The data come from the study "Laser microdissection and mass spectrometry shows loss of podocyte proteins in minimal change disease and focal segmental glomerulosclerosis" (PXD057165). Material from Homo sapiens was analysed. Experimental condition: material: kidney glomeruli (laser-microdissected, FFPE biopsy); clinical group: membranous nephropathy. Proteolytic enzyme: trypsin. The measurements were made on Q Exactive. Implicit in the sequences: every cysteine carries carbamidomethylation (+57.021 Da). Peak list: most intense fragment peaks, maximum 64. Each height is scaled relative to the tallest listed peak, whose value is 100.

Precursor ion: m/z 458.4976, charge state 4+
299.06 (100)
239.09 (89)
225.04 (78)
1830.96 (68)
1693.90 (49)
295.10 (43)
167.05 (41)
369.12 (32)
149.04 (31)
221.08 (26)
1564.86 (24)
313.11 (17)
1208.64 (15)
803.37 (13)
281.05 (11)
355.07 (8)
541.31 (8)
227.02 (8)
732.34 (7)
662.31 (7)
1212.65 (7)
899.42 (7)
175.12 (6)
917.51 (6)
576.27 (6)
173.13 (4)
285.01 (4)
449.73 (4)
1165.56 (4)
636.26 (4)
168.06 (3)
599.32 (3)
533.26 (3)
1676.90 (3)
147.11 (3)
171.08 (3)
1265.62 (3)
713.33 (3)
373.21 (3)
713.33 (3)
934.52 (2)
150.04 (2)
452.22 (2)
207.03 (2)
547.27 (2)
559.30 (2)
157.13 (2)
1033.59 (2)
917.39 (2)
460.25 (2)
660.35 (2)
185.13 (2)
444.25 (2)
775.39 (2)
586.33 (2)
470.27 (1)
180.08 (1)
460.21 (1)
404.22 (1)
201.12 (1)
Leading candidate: HESLRPAAGQSRPPTAR, probable, 90%
Chemical formula: C76H127N29O24
Monoisotopic mass: 1829.9609 Da
Precursor mass error: +0.2 ppm
Source protein: DCC-interacting protein 13-alpha (APPL1, Q9UKG1)
Protein positions: 408-424
Residues the ladder does not order: S3-R5, P6-R12, P14-A16
Peak identities: {"175.12": "y1", "444.25": "y4", "541.31": "y5", "1208.64": "y12", "1564.86": "y15", "1693.90": "y16", "1830.96": "prec"}